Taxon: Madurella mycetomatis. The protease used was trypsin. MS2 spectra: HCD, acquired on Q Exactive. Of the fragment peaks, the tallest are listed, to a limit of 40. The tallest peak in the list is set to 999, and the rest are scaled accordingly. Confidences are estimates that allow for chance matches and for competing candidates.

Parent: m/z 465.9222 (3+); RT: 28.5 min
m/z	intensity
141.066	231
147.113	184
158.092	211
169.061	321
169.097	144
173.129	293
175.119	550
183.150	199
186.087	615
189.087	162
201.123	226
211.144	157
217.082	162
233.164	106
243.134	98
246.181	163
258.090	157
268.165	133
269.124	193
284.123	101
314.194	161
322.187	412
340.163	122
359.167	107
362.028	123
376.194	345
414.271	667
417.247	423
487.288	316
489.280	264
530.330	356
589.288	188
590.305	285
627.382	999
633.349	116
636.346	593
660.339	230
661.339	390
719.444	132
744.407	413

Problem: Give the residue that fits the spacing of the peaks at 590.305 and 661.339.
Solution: The peaks are 71.034 apart, matching alanine (A) with residue mass 71.037.

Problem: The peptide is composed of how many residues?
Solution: 13 residues.

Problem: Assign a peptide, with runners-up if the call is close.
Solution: ALHPGNAVFLSNR (very strong)

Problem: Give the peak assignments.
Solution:
y1-17: 158.092
y1: 175.119
int PGN: 269.124
b3: 322.187
int PGNA: 340.163
y3-17: 359.167
y3: 376.194
y4: 489.280
b6: 590.305
a7: 633.349
y5: 636.346
b7: 661.339